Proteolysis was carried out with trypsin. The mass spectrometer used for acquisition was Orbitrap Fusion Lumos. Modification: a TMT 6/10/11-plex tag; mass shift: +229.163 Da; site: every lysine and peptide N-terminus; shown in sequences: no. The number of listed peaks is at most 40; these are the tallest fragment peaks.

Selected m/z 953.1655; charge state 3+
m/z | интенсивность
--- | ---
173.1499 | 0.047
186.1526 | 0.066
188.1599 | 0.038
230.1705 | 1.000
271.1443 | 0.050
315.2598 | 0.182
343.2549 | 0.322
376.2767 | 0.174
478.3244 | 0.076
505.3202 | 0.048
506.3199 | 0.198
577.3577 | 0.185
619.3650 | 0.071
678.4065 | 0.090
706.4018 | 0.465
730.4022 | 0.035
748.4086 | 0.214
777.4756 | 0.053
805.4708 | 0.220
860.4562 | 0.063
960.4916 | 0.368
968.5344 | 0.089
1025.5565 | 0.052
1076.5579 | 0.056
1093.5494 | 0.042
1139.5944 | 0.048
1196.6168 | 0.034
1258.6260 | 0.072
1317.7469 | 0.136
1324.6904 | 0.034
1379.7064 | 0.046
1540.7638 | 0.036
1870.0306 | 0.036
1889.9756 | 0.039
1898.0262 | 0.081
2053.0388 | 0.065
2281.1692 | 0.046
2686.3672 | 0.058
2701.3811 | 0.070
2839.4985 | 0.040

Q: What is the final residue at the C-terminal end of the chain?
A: K, that is, lysine.

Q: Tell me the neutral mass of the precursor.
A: M = (m/z − 1.00728) × 3 = 2856.475 Da.

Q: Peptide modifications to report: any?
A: None to report.

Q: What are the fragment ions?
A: y(1) +K (376.2767) | y(2) +E (505.3202) | y(3) +N (619.3650) | y(4) +E (748.4086) | y(6) +PD (960.4916) | y(7) +K (1317.7469) | y(13) (1889.9756) | y(14) +Y (2053.0388) | y(15)++ +V (1076.5579) | y(16) +E (2281.1692) | b(1) +L (343.2549) | b(2) +Y (506.3199) | b(3) +A (577.3577) | b(4) +E (706.4018) | b(5) +V (805.4708) | b(6) +Y (968.5344) | b(7) +G (1025.5565) | b(8) +N (1139.5944) | b(9) +G (1196.6168) | b(10) +Q (1324.6904) | b(12) +SE (1540.7638) | b(13) +K (1898.0262) | y(4)-H2O (730.4022) | a(1) (315.2598) | a(2) (478.3244) | a(4) (678.4065) | a(5) (777.4756) | a(13) (1870.0306) | tag ion (230.1705)

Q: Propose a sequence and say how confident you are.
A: LYAEVYGNGQSEKPDENEK
Assignment confidence: 99%